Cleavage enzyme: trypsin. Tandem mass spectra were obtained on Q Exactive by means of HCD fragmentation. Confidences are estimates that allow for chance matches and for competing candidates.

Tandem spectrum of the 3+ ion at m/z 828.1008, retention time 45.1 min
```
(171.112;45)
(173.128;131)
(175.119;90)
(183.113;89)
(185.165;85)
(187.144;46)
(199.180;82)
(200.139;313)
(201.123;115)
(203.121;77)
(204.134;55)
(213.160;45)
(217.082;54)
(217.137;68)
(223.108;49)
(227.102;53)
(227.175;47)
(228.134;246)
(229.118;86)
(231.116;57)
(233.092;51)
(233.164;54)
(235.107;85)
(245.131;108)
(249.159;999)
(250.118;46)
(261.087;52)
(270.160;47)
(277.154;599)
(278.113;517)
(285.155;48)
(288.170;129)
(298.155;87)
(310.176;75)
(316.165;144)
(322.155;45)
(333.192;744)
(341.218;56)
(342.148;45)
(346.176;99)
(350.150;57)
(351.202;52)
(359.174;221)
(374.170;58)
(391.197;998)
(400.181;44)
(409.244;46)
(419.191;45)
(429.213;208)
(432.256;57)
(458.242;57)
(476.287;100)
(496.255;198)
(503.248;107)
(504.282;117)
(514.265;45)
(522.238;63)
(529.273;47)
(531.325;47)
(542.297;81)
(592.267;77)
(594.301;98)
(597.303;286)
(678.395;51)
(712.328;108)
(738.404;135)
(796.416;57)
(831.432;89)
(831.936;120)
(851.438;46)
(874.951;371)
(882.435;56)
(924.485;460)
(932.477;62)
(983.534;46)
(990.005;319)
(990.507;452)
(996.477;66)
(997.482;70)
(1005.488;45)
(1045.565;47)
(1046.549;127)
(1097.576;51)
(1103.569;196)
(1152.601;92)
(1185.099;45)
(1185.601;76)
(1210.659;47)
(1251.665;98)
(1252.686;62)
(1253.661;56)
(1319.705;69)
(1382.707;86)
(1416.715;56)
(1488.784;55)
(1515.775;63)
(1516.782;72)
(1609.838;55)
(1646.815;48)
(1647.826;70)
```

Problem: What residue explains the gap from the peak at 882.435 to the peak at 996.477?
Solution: The gap equals 114.042 and corresponds to asparagine (N), which has a residue mass of 114.043.

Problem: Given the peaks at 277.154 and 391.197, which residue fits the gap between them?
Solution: Between the peaks lies a gap of 114.043, matching asparagine (N), for which the residue mass is 114.043.

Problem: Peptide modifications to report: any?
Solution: No modifications to list.

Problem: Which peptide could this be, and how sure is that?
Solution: IYNLMVSADRPLINGIDTYWK
Estimated probability: 0.99
Competing matches: n/a

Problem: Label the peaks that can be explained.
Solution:
171.112 → int. GI
199.180 → int. LI-CO
200.139 → int. NL-CO
201.123 → int. ID-CO
203.121 → int. MV-CO
217.082 → int. DT
217.137 → int. LM-CO
227.175 → int. LI
228.134 → int. NL
229.118 → int. ID
231.116 → int. MV
245.131 → int. LM
249.159 → a2
250.118 → int. YN-CO
277.154 → b2
278.113 → int. YN
285.155 → int. ING
316.165 → y2-NH3
322.155 → int. YW-CO
333.192 → y2
341.218 → int. LIN
350.150 → int. YW
359.174 → int. NLM
374.170 → b3-NH3
391.197 → b3
400.181 → int. NGID
458.242 → int. NLMV
476.287 → a4
496.255 → y3
504.282 → b4
522.238 → int. YNLM
597.303 → y4
712.328 → y5
738.404 → y12++
831.432 → y14++
831.936 → y14++ 13C
874.951 → y15++
882.435 → y7
924.485 → y16++
990.005 → y17++
990.507 → y17++ 13C
996.477 → y8
997.482 → y8 13C
1046.549 → y18++
1103.569 → y19++
1185.099 → y20++
1185.601 → y20++ 13C
1319.705 → y11

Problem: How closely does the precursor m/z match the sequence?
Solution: Against the calculated m/z of 828.0981, the error is +3.2 ppm.

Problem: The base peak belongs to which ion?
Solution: The signal at m/z 249.159 is annotated a2: the first 2 residues (IY), charge 1+, minus CO.

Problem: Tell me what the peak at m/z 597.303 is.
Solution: What appears at m/z 597.303 is y4, namely the last 4 residues (TYWK), charge 1+.